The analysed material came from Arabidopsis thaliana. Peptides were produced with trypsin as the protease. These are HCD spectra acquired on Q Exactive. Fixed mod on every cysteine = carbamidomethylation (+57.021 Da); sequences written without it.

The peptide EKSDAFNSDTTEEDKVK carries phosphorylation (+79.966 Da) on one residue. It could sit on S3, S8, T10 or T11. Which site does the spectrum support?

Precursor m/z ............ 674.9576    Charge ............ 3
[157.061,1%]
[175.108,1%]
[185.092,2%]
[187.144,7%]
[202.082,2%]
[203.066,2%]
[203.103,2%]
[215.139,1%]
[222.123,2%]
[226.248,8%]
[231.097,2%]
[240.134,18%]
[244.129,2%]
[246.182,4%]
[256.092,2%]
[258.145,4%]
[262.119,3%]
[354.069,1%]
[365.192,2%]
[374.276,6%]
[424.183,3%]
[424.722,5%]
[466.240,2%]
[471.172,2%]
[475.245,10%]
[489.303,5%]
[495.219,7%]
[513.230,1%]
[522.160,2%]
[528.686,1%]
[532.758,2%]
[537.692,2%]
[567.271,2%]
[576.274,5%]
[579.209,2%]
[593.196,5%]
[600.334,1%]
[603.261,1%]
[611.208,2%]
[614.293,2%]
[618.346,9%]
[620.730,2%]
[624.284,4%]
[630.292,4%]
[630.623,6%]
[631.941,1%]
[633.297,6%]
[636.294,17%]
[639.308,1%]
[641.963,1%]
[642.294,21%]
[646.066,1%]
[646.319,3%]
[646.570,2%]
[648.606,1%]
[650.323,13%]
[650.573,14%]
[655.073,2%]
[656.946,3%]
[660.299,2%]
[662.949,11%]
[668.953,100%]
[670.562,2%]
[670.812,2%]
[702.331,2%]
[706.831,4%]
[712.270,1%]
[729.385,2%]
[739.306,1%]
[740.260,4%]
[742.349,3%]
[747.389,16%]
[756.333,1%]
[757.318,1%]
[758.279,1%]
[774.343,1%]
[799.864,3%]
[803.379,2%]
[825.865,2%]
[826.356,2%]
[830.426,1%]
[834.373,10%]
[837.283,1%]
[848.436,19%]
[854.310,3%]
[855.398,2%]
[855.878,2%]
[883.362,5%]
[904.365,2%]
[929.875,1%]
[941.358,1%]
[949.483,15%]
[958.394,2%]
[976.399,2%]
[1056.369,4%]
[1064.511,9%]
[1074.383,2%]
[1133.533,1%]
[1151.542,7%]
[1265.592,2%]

The modification lies on S3, hence EKS[+79.9663]DAFNSDTTEEDKVK. y10(2+) at 576.274, y11(2+) at 633.297 and y10 at 1151.542 can be matched with the modification on S3, but not with it on S8. Judged by y8(2+) at 475.245, y8 at 949.483 and y9 at 1064.511, the fit is to S3 and not to T10. The assignment to S3 agrees with y8(2+) at 475.245, y7 at 848.436 and y8 at 949.483, while the assignment to T11 does not.

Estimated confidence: very high
Interpreted peaks:
m/z 246.18: y2
m/z 374.28: y3
m/z 489.30: y4
m/z 618.35: y5
m/z 747.39: y6
m/z 848.44: y7
m/z 424.72: y7(2+)
m/z 949.48: y8
m/z 475.25: y8(2+)
m/z 1064.51: y9
m/z 532.76: y9(2+)
m/z 1151.54: y10
m/z 576.27: y10(2+)
m/z 1265.59: y11
m/z 633.30: y11(2+)
m/z 706.83: y12(2+)
m/z 742.35: y13(2+)
m/z 799.86: y14(2+)
m/z 883.36: y15(2+)
m/z 631.94: y16(3+)
m/z 258.15: b2
m/z 611.21: b5
m/z 758.28: b6
m/z 1074.38: b9
m/z 537.69: b9(2+)
m/z 600.33: y5-18
m/z 729.39: y6-18
m/z 365.19: y6-18(2+)
m/z 830.43: y7-18
m/z 466.24: y8-18(2+)
m/z 1133.53: y10-18
m/z 567.27: y10-18(2+)
m/z 834.37: y15-98(2+)
m/z 240.13: b2-18
m/z 522.16: b4-18
m/z 513.23: b5-98
m/z 593.20: b5-18
m/z 660.30: b6-98
m/z 740.26: b6-18
m/z 774.34: b7-98
m/z 854.31: b7-18
m/z 471.17: b8-18(2+)
m/z 976.40: b9-98
m/z 1056.37: b9-18
m/z 528.69: b9-18(2+)
m/z 579.21: b10-18(2+)
m/z 929.88: b16-18(2+)
m/z 642.29: p-98(3+)
m/z 668.95: p-18(3+)
m/z 175.11: internal-TT-28
m/z 185.09: internal-TT-18
m/z 202.08: internal-NS
m/z 203.07: internal-SD
m/z 203.10: internal-TT
m/z 231.10: internal-TE
m/z 244.13: internal-DK
m/z 262.12: internal-FN
m/z 354.07: internal-S[+79.9663]DA